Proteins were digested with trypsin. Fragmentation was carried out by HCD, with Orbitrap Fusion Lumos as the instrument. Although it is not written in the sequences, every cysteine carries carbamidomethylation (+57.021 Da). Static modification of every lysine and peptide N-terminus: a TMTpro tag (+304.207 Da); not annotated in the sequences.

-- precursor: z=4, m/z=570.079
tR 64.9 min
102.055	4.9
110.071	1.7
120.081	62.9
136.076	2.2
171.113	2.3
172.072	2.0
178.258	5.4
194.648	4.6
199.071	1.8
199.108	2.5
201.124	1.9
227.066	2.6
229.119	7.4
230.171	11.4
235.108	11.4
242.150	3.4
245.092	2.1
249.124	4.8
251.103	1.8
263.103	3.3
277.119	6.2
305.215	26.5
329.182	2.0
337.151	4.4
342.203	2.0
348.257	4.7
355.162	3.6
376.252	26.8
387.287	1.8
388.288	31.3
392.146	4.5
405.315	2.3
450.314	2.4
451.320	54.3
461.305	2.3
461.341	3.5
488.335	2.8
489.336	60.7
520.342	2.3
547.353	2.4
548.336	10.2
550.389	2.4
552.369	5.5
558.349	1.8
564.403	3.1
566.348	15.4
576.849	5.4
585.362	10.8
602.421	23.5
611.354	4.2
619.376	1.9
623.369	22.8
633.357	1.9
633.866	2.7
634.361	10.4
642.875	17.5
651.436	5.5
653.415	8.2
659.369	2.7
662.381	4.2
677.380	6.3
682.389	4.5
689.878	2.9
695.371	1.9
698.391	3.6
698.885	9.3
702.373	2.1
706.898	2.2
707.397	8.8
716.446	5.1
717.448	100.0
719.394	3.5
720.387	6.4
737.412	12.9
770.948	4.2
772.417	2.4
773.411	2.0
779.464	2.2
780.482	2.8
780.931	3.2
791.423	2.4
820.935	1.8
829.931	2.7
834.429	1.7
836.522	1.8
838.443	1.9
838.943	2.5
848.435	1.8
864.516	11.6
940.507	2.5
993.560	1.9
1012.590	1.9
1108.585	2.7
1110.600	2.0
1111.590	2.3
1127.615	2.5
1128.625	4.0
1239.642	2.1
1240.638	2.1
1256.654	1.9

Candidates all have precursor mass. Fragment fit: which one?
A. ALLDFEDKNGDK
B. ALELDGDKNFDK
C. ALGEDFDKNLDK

A
Series b and y, matched ions: 17 for A, 4 for B and 4 for C.

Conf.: 0.99
Ion assignments:
  451.320 y(1)
  566.348 y(2)
  623.369 y(3)
  737.412 y(4)
  585.362 y(5) 2+
  642.875 y(6) 2+
  707.397 y(7) 2+
  780.931 y(8) 2+
  838.443 y(9) 2+
  376.252 b(1)
  489.336 b(2)
  602.421 b(3)
  717.448 b(4)
  864.516 b(5)
  993.560 b(6)
  1108.585 b(7)
  770.948 b(8) 2+
  548.336 y(2)-H2O
  720.387 y(4)-NH3
  576.849 y(5)-NH3 2+
  633.866 y(6)-H2O 2+
  634.361 y(6)-NH3 2+
  698.391 y(7)-H2O 2+
  698.885 y(7)-NH3 2+
  772.417 y(8)-NH3 2+
  829.931 y(9)-NH3 2+
  348.257 a(1)
  461.341 a(2)
  836.522 a(5)
  172.072 int NG
  201.124 int LD-CO
  229.119 int LD
  235.108 int DF-CO
  249.124 int FE-CO
  263.103 int DF
  277.119 int FE
  342.203 int LLD
  392.146 int DFE
  547.353 int KN
  659.369 int EDK-H2O
  662.381 int DKN
  677.380 int EDK
  791.423 int EDKN
  102.055 imm E
  120.081 imm F
  305.215 tag ion
  838.943 y(9) 2+ 13C